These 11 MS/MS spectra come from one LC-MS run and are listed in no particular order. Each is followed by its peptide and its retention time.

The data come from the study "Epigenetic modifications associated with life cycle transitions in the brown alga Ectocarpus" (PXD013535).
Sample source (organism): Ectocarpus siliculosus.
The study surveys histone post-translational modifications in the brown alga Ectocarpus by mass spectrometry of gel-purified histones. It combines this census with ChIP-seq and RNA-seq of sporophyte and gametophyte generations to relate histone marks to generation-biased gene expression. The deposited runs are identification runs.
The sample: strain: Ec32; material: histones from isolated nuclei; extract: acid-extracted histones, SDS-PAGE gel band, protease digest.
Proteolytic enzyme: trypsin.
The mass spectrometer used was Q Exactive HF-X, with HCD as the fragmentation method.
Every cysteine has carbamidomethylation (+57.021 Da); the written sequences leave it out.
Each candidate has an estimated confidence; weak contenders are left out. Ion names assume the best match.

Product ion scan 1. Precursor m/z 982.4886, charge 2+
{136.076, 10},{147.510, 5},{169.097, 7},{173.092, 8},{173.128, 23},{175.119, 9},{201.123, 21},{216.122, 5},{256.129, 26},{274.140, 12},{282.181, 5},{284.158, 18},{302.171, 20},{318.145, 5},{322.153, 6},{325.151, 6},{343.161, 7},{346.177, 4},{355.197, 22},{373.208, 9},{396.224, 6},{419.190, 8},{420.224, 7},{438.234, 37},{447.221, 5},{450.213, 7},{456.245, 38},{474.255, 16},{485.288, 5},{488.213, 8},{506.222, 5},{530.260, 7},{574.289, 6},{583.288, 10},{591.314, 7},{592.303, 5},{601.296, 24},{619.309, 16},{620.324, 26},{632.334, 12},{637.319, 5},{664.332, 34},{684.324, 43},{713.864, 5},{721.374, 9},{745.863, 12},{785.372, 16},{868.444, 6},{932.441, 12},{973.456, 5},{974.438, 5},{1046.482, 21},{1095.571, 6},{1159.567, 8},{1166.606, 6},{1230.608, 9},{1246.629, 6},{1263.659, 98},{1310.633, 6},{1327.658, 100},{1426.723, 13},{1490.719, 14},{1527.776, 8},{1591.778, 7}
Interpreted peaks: 175.119: y1 +R, 322.153: y2 +M(+15.99), 450.213: y3 +Q, 684.324: y5 +PH, 785.372: y6 +T, 932.441: y7 +F, 1046.482: y8 +N, 1159.567: y9 +L, 1230.608: y10 +A, 1327.658: y11 +P, 664.332: y11++, 1490.719: y12 +Y, 745.863: y12++, 1591.778: y13 +T, 201.123: b2 +SI, 302.171: b3 +T, 373.208: b4 +A, 474.255: b5 +T, 637.319: b6 +Y, 620.324: y5-CH4SO, 721.374: y6-CH4SO, 868.444: y7-CH4SO, 1095.571: y9-CH4SO, 1166.606: y10-CH4SO, 1263.659: y11-CH4SO, 1310.633: y11-NH3, 632.334: y11-CH4SO++, 1426.723: y12-CH4SO, 713.864: y12-CH4SO++, 1527.776: y13-CH4SO, 284.158: b3-H2O, 355.197: b4-H2O, 456.245: b5-H2O, 619.309: b6-H2O, 173.128: a2, 169.097: internal PA, 173.092: internal TA, 256.129: internal TAT-H2O, 274.140: internal TAT, 282.181: internal PAL, 346.177: internal FTP, 396.224: internal PALN, 136.076: Imm-Y
Best hit: SITATYPALNFTPHQM(+15.99)R (99%)
Retention time: 57.4 min

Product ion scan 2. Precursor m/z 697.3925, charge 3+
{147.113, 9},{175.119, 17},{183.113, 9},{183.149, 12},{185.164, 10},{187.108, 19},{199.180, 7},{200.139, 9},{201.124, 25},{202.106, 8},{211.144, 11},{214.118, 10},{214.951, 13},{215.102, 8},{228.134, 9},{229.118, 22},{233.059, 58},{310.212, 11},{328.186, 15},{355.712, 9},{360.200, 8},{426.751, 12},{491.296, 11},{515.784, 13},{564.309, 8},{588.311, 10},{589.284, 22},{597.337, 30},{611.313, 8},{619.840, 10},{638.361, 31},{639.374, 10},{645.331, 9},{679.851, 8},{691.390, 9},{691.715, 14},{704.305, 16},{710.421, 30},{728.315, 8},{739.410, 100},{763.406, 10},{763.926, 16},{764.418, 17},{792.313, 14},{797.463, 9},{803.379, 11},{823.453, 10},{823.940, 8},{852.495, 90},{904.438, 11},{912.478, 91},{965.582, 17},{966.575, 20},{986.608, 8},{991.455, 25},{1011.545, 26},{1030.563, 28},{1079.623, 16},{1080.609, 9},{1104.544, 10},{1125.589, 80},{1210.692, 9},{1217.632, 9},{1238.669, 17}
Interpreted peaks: 147.113: y1 +K, 491.296: y4 +TRS, 638.361: y5 +F, 739.410: y6 +T, 852.495: y7 +L, 426.751: y7++, 965.582: y8 +I, 1079.623: y9 +N, 597.337: b5, 710.421: b6 +L, 355.712: b6++, 912.478: b8 +SD, 1011.545: b9 +V, 1125.589: b10 +N, 1238.669: b11 +I, 619.840: b11++, 691.390: p-H2O+++, 691.715: p-NH3+++, 183.113: internal LS-H2O, 187.108: internal DV-CO, 200.139: internal NI-CO, 201.124: internal LS, 214.118: internal VN, 215.102: internal DV, 228.134: internal NI
Best hit: (+42.01)-ADRVLLSDVNILTFTRSK (99%)
Retention time: 85.5 min

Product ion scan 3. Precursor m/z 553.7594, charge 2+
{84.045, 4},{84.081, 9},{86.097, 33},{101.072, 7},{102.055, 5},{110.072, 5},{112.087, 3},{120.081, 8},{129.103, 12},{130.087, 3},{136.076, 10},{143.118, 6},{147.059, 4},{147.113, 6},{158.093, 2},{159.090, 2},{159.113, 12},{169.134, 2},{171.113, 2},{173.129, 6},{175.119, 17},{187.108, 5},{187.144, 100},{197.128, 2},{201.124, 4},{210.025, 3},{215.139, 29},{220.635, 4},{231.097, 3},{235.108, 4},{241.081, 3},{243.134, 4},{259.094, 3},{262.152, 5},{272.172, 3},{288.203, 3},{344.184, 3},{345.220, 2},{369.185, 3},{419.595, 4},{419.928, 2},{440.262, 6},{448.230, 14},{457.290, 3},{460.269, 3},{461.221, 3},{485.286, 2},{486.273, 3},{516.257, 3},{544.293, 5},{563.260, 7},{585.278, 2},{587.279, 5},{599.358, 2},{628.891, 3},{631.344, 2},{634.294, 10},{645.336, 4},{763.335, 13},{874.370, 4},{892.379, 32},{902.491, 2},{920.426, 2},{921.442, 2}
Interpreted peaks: 175.119: y1 +R, 262.152: y2 +S, 448.230: y3 +W, 563.260: y4 +D, 634.294: y5 +A, 763.335: y6 +E, 892.379: y7 +E, 215.139: b2 +TL, 344.184: b3 +E, 158.093: y1-NH3, 874.370: y7-H2O, 197.128: b2-H2O, 187.144: a2, 231.097: internal EE-CO, 241.081: internal EE-H2O, 243.134: internal LE, 259.094: internal EE, 84.045: Imm-E-H2O, 86.097: Imm-L/I, 102.055: Imm-E, 112.087: Imm-R-NH3, 159.090: Imm-W
Best hit: TLEEADWSR (99%)
Retention time: 42.2 min

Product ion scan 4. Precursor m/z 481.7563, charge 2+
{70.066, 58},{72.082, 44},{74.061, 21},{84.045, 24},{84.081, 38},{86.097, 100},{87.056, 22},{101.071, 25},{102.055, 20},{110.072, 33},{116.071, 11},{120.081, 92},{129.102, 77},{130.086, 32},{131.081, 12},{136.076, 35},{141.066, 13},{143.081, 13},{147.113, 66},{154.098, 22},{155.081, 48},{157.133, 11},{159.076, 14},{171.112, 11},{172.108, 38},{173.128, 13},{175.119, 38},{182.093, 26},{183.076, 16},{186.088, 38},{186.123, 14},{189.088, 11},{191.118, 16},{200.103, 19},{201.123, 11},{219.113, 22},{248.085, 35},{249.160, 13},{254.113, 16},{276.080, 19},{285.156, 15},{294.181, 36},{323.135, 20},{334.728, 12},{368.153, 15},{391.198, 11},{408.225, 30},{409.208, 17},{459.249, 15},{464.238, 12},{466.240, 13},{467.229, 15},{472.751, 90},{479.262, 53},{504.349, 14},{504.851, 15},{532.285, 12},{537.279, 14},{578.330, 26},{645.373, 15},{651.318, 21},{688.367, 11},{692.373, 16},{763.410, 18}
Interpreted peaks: 147.113: y1 +K, 294.181: y2 +F, 408.225: y3 +N, 479.262: y4 +A, 578.330: y5 +V, 692.373: y6 +N, 763.410: y7 +A, 200.103: b2 +QA, 129.102: y1-H2O, 130.086: y1-NH3, 391.198: y3-NH3, 182.093: b2-H2O, 183.076: b2-NH3, 254.113: b3-NH3, 368.153: b4-NH3, 466.240: b5-H2O, 467.229: b5-NH3, 537.279: b6-H2O, 651.318: b7-H2O, 101.071: a1, 172.108: a2, 472.751: p-H2O++, 143.081: internal AA, 171.112: internal VA, 186.088: internal AN, 285.156: internal ANV, 72.082: Imm-V, 84.045: Imm-Q-NH3, 84.081: Imm-K-NH3, 87.056: Imm-N, 120.081: Imm-F
Best hit: QAANVANFK (99%)
Retention time: 29.0 min

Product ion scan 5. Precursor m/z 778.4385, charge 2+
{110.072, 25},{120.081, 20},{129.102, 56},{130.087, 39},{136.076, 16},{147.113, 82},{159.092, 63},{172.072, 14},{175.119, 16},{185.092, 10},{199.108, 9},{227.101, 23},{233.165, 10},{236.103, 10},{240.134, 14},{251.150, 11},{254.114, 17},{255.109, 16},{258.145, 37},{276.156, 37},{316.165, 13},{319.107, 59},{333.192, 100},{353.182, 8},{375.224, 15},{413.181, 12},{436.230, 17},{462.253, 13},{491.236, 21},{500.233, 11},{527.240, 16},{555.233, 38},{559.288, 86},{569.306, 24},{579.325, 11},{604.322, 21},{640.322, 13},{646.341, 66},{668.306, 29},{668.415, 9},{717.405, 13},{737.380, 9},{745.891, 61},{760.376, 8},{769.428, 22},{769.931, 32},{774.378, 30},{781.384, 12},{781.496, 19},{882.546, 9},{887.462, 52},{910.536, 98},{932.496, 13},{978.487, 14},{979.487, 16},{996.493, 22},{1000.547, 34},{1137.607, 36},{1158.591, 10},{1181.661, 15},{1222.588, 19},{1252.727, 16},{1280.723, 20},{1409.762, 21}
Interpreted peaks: 147.113: y1 +K, 276.156: y2 +E, 375.224: y3 +V, 462.253: y4 +S, 646.341: y6 +PS, 668.415: b6, 781.496: b7 +L, 910.536: b8 +E, 1181.661: b11 +PSS, 1280.723: b12 +V, 1409.762: b13 +E, 129.102: y1-H2O, 130.087: y1-NH3, 258.145: y2-H2O, 882.546: a8, 1252.727: a12, 769.428: p-H2O++, 769.931: p-NH3++, 500.233: internal PSSVE
Best hit: RLTSPLLEPSSVEK (99%)
Likely also present: GNM(+15.99)VHILSQPEWK, charge 2, m/z 777.89; its peaks: 172.072: b2, 319.107: b3, 333.192: y2, 555.233: b5, 559.288: y4, 774.378: y6, 887.462: y7, 996.493: b9, 1000.547: y8, 1137.607: y9, 1222.588: b11
Retention time: 47.0 min

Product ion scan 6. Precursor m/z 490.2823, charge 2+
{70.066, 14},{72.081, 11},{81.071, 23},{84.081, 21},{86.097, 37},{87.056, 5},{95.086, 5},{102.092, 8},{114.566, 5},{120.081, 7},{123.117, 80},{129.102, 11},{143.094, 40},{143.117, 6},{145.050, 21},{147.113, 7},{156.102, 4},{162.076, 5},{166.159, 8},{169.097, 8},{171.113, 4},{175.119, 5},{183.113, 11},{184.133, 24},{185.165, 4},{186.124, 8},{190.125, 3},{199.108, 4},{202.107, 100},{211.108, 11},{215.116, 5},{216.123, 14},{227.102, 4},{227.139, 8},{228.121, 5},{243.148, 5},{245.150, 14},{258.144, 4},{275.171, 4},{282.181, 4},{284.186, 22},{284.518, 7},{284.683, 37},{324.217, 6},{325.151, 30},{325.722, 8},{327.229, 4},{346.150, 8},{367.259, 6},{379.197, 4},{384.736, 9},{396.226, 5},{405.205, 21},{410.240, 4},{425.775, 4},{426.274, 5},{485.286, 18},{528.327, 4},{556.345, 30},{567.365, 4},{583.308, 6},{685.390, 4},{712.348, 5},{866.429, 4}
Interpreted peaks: 147.113: y1 +K, 275.171: y2 +Q, 556.345: y5 +PAL, 211.108: b2 +(-17.03)-QV, 325.151: b3 +N, 129.102: y1-H2O, 258.144: y2-NH3, 183.113: a2, 70.066: Imm-P, 72.081: Imm-V, 84.081: Imm-K-NH3, 86.097: Imm-L/I, 87.056: Imm-N
Best hit: (-17.03)-QVNVPALQK (99%)
Retention time: 61.9 min

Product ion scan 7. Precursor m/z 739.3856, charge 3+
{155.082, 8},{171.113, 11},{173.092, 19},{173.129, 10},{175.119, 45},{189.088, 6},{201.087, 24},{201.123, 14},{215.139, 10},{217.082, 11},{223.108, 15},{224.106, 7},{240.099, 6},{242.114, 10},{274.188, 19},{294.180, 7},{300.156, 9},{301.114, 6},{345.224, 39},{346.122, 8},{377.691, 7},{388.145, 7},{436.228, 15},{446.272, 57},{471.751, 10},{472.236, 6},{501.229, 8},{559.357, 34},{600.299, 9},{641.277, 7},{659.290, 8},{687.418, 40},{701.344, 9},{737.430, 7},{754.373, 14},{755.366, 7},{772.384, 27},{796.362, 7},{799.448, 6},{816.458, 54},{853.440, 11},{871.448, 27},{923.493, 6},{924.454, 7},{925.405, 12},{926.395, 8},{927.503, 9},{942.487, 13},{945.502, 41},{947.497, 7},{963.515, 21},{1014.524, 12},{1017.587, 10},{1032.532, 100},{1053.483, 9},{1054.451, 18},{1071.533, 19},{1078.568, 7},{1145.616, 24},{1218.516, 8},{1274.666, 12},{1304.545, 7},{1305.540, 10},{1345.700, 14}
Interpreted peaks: 175.119: y1 +R, 274.188: y2 +V, 345.224: y3 +A, 446.272: y4 +T, 559.357: y5 +L, 687.418: y6 +Q, 816.458: y7 +E, 945.502: y8 +E, 1032.532: y9 +S, 1145.616: y10 +L, 1274.666: y11 +E, 1345.700: y12 +A, 201.123: b2 +LS, 501.229: b5 +QGD, 600.299: b6 +V, 701.344: b7 +T, 772.384: b8 +A, 871.448: b9 +V, 942.487: b10 +A, 1071.533: b11 +E, 1014.524: y9-H2O, 754.373: b8-H2O, 853.440: b9-H2O, 173.129: a2, 155.082: internal TA-H2O, 171.113: internal AV, 173.092: internal TA, 189.088: internal SE-CO, 201.087: internal AE, 215.139: internal LT, 217.082: internal SE, 300.156: internal VAE, 301.114: internal QGD, 346.122: internal SEE, 388.145: internal SQGD
Best hit: LSQGDVTAVAELSEEQLTAVR (99%)
Retention time: 82.7 min

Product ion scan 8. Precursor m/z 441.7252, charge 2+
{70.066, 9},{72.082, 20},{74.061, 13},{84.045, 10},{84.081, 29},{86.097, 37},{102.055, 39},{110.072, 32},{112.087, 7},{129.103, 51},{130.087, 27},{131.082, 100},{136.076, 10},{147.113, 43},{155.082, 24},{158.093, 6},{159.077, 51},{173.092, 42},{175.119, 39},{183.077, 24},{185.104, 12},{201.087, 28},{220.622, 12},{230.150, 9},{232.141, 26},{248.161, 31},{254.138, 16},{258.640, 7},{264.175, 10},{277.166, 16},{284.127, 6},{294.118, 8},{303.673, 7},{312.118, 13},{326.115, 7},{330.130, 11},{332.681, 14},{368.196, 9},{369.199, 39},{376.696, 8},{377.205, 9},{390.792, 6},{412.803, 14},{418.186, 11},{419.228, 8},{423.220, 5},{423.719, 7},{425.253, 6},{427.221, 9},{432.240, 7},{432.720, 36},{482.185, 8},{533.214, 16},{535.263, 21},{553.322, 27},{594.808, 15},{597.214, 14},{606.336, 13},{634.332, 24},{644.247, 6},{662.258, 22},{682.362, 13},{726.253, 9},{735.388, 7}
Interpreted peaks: 175.119: y1 +R, 232.141: y2 +G, 369.199: y3 +H, 220.622: y4++ +A, 553.322: y5 +L, 277.166: y5++, 682.362: y6 +E, 377.205: y7++ +A, 201.087: b2 +EA, 330.130: b3 +E, 158.093: y1-NH3, 332.681: y6-H2O++, 735.388: y7-H2O, 368.196: y7-H2O++, 183.077: b2-H2O, 312.118: b3-H2O, 102.055: a1, 173.092: a2, 432.720: p-H2O++, 84.045: Imm-E-H2O, 86.097: Imm-L/I, 110.072: Imm-H, 112.087: Imm-R-NH3
Best hit: EAELAHGR (99%)
Retention time: 17.7 min

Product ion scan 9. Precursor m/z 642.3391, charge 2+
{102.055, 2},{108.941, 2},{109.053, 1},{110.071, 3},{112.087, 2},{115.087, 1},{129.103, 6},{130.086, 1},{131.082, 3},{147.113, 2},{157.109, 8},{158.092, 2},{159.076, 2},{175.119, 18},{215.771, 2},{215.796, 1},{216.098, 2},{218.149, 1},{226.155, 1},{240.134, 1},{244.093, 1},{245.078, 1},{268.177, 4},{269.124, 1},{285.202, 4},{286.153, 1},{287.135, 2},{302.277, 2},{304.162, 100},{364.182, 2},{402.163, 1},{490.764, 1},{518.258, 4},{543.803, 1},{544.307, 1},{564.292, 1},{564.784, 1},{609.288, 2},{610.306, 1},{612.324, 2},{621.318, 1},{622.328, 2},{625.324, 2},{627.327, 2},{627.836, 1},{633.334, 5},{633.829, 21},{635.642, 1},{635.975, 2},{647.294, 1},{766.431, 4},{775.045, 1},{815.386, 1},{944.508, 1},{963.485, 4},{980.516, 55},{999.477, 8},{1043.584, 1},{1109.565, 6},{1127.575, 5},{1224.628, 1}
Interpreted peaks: 175.119: y1 +R, 304.162: y2 +E, 518.258: y4 +VD, 647.294: y5 +E, 815.386: y7 +PA, 999.477: y9 +PS, 1127.575: y10 +K, 564.292: y10++, 285.202: b2 +RK, 766.431: b7, 980.516: b9 +VD, 490.764: b9++, 1109.565: b10 +E, 157.109: y1-H2O, 158.092: y1-NH3, 286.153: y2-H2O, 287.135: y2-NH3, 402.163: y3-NH3, 268.177: b2-NH3, 963.485: b9-NH3, 633.334: p-H2O++, 633.829: p-NH3++, 226.155: internal KP, 245.078: internal DE, 102.055: Imm-E, 112.087: Imm-R-NH3
Best hit: RKPSPAEVDER (99%)
Retention time: 19.3 min

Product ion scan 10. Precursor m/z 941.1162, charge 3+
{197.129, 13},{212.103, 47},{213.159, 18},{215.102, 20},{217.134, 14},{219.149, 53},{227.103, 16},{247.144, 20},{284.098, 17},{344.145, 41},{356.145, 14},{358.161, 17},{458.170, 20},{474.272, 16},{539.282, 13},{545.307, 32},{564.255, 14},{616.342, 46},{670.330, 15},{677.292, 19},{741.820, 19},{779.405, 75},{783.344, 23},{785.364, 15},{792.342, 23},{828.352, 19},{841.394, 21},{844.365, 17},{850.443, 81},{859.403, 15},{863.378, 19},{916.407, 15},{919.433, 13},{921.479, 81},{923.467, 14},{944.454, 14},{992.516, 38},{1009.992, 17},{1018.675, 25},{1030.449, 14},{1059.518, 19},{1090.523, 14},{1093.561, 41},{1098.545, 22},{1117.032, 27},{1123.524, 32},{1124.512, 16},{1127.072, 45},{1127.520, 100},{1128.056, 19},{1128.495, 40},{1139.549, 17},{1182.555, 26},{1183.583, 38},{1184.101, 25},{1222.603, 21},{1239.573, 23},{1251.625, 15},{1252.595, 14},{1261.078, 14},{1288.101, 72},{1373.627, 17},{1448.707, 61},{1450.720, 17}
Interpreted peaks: 474.272: y4, 545.307: y5 +A, 616.342: y6 +A, 779.405: y7 +Y, 850.443: y8 +A, 921.479: y9 +A, 992.516: y10 +A, 1093.561: y11 +T, 1222.603: y12 +E, 1448.707: y14 +PE, 1009.992: y19++, 1059.518: y20++ +V, 1117.032: y21++ +D, 1182.555: y22++ +M, 1239.573: y23++ +N, 1288.101: y24++ +P, 247.144: b2 +VF, 1090.523: b9, 1373.627: b12 +PAD, 785.364: b7-H2O, 916.407: b8-H2O, 219.149: a2, 212.103: internal PN, 215.102: internal DV, 227.103: internal PE, 356.145: internal PEE, 458.170: internal PNMD
Best hit: VFPNMDVMRPADPEETAAAYAAALDR (99%)
Retention time: 85.8 min

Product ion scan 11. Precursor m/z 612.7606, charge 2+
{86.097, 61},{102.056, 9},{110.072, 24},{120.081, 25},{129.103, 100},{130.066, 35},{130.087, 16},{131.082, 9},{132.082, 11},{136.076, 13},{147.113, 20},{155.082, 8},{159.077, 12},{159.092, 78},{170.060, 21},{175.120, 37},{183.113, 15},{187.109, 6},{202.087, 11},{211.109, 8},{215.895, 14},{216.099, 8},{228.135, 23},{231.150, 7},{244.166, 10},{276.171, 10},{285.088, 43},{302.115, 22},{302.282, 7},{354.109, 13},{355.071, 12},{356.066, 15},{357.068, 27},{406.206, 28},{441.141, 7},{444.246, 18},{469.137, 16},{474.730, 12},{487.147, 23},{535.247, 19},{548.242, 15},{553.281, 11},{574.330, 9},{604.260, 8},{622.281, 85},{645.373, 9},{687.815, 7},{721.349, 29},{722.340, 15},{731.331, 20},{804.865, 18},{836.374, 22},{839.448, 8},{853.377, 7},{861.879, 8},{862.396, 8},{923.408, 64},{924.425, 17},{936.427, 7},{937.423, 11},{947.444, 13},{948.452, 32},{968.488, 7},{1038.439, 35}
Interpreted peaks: 175.120: y1 +R, 406.206: y4 +GSS, 535.247: y5 +E, 622.281: y6 +S, 721.349: y7 +V, 836.374: y8 +D, 923.408: y9 +S, 1038.439: y10 +D, 302.115: b2 +WD, 102.056: Imm-E, 159.092: Imm-W
Best hit: WDSDVSEGSSR (99%)
Retention time: 30.8 min